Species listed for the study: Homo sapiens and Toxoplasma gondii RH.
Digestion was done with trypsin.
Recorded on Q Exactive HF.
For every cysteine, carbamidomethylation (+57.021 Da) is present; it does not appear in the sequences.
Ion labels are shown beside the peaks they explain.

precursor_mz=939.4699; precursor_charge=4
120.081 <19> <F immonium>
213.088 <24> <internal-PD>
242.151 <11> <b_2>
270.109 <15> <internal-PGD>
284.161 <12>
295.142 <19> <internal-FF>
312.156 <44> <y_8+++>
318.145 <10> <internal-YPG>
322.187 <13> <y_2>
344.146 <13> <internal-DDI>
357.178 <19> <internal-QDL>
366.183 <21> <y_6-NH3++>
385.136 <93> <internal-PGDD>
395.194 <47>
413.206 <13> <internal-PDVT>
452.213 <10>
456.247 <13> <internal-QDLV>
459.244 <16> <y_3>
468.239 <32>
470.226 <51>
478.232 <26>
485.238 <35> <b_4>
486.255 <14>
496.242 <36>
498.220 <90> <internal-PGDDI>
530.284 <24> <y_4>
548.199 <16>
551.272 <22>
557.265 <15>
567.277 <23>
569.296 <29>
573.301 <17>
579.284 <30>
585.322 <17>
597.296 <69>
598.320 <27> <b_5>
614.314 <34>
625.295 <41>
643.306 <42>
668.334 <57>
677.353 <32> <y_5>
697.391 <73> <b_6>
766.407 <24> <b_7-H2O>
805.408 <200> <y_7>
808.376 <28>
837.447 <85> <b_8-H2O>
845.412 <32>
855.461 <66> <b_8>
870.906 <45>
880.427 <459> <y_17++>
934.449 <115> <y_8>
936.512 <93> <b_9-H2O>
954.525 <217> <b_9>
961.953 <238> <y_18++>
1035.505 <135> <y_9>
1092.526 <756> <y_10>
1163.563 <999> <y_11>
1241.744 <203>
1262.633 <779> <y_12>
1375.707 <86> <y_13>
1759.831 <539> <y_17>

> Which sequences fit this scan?
LQQDLVSAVPDVTTFFAYPGDDIVAGTEGAFAHFR
Match confidence: confident
Other contenders: none close

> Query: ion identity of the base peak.
The signal at m/z 1163.563 is annotated y_11: the last 11 residues (AGTEGAFAHFR), charge 1+.

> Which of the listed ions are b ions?
b2, b4, b5, b6, b8 and b9.